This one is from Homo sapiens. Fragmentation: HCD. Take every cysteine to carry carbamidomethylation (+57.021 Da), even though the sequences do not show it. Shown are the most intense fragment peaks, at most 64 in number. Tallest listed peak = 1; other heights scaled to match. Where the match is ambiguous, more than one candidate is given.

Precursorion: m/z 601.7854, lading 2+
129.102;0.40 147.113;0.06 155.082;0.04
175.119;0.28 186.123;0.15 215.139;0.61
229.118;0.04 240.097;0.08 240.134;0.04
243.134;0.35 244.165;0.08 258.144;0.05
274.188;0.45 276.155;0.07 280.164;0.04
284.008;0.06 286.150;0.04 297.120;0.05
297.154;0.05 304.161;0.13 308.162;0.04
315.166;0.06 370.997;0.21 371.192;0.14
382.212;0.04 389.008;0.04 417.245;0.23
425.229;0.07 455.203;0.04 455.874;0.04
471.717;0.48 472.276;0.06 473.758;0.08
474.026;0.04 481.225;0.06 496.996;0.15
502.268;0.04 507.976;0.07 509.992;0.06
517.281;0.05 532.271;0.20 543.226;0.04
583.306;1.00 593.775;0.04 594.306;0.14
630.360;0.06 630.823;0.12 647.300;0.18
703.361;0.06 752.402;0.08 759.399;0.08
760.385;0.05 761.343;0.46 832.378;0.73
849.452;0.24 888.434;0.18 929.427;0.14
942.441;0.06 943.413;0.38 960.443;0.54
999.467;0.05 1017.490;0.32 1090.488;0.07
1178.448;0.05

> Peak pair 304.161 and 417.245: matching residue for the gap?
Observed difference: 113.084. Matching residue: leucine or isoleucine (L/I). Residue mass: 113.084.

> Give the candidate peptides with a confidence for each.
LEQANDDLER
Reliability: near certain

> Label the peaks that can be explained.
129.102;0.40 [none] 147.113;0.06 [none] 155.082;0.04 [none]
175.119;0.28 [y1] 186.123;0.15 [none] 215.139;0.61 [a2]
229.118;0.04 [int. DL] 240.097;0.08 [none] 240.134;0.04 [none]
243.134;0.35 [b2] 244.165;0.08 [none] 258.144;0.05 [none]
274.188;0.45 [none] 276.155;0.07 [none] 280.164;0.04 [none]
284.008;0.06 [none] 286.150;0.04 [y2-18] 297.120;0.05 [none]
297.154;0.05 [none] 304.161;0.13 [y2] 308.162;0.04 [none]
315.166;0.06 [none] 370.997;0.21 [none] 371.192;0.14 [b3]
382.212;0.04 [none] 389.008;0.04 [none] 417.245;0.23 [y3]
425.229;0.07 [none] 455.203;0.04 [none] 455.874;0.04 [none]
471.717;0.48 [y8-18^2] 472.276;0.06 [none] 473.758;0.08 [none]
474.026;0.04 [none] 481.225;0.06 [none] 496.996;0.15 [none]
502.268;0.04 [none] 507.976;0.07 [none] 509.992;0.06 [none]
517.281;0.05 [none] 532.271;0.20 [y4] 543.226;0.04 [none]
583.306;1.00 [none] 593.775;0.04 [none] 594.306;0.14 [none]
630.360;0.06 [none] 630.823;0.12 [none] 647.300;0.18 [y5]
703.361;0.06 [none] 752.402;0.08 [none] 759.399;0.08 [none]
760.385;0.05 [none] 761.343;0.46 [y6] 832.378;0.73 [y7]
849.452;0.24 [none] 888.434;0.18 [none] 929.427;0.14 [none]
942.441;0.06 [none] 943.413;0.38 [y8-17] 960.443;0.54 [y8]
999.467;0.05 [none] 1017.490;0.32 [none] 1090.488;0.07 [none]
1178.448;0.05 [none]

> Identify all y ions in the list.
y1, y2, y3, y4, y5, y6, y7 and y8.

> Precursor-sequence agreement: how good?
The calculated m/z equals 601.7860; accordingly, the error equals -1.0 ppm.